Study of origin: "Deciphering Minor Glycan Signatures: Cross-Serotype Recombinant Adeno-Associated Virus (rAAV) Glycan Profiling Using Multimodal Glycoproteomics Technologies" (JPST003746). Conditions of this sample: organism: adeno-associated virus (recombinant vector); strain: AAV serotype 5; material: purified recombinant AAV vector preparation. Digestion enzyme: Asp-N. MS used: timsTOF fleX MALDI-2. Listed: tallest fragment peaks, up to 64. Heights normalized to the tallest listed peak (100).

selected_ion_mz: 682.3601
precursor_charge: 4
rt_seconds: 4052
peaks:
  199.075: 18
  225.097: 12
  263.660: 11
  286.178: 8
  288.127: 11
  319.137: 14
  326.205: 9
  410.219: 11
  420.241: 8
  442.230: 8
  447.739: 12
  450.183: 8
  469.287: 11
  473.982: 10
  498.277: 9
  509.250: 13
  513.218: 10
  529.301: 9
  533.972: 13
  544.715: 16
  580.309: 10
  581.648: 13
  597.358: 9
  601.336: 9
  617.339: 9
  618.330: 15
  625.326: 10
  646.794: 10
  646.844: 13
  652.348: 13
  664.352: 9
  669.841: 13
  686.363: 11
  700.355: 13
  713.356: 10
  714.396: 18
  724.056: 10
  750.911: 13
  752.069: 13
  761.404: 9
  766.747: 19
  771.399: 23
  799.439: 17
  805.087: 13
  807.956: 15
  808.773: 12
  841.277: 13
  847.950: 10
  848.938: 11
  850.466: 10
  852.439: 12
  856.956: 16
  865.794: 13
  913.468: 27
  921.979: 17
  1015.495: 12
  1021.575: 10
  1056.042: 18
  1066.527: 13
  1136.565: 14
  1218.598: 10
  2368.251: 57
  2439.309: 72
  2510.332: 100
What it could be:
#1 DTAAAAVRQMNPHIRVTSHQNRVGP: 0.90
PTMs: none
Monoisotopic mass: 2725.3943 Da
Explained intensity: 38%
Cleavages seen: 9 of 24
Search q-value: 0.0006
Neutral mass: 2725.411 Da
Order not shown by the fragments: D1-T2, A5-Q9, H13-T17, S18-H19, Q20-P25
Interpreted peaks: [(199.075, "b2-H2O"), (447.739, "y8²⁺"), (498.277, "QNRV internal"), (686.363, "b19³⁺"), (750.911, "y13²⁺"), (799.439, "y14²⁺"), (847.950, "y15-NH3²⁺"), (913.468, "y16-NH3²⁺"), (921.979, "y16²⁺"), (1015.495, "b10"), (2368.251, "y21"), (2439.309, "y22"), (2510.332, "y23")]